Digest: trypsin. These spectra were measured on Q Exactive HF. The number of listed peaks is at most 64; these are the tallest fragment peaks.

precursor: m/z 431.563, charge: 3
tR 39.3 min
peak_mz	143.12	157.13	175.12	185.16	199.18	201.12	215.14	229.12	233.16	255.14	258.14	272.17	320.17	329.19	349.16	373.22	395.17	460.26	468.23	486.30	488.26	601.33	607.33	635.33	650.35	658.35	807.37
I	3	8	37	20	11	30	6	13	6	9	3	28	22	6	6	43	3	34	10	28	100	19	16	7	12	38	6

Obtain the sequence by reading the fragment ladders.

Converting the precursor at m/z 431.563 (3+) to neutral mass gives 1291.667 Da.

y ions read from the C-terminal end; the starting point is water plus a proton (19.018):
y1 175.12: +156.10 = R
y2 272.17: +97.05 = P
y3 373.22: +101.05 = T
y4 486.30: +113.08 = L/I
y5 601.33: +115.03 = maybe D
y6 658.35: +57.02 = G
Remaining mass between the last y ion and MH+: 634.32 = a stretch of undetermined residues

b ladder as read from the N-terminus, with a proton (1.007) as the base:
b2 320.17: +319.16 = a gap, perhaps R + Y
b4 488.26: +168.09 = a gap, perhaps A + P
b5 635.33: +147.07 = F
b7 807.37: +172.04 = a gap, perhaps D + G

What the steps support is [319.16][168.09]FG[115.03]LTPR; they leave the rest open. L is written for L/I.

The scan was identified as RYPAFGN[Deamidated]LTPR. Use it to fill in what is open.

319.16: RY, 319.164 by calculation
168.09: PA, 168.090 by calculation
115.03: N[Deamidated], 115.027 by calculation
Whole peptide: calculated 1291.667 Da, measured 1291.667.

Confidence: 99%
Assigned peaks: {"y1": 175.12, "internal-N[Deamidated]L-CO": 201.12, "internal-LT": 215.14, "internal-N[Deamidated]L": 229.12, "y2-NH3": 255.14, "y2": 272.17, "b2": 320.17, "y3": 373.22, "a4": 460.26, "y4": 486.30, "b4": 488.26, "y5": 601.33, "a5": 607.33, "b5": 635.33, "y6": 658.35, "b7": 807.37}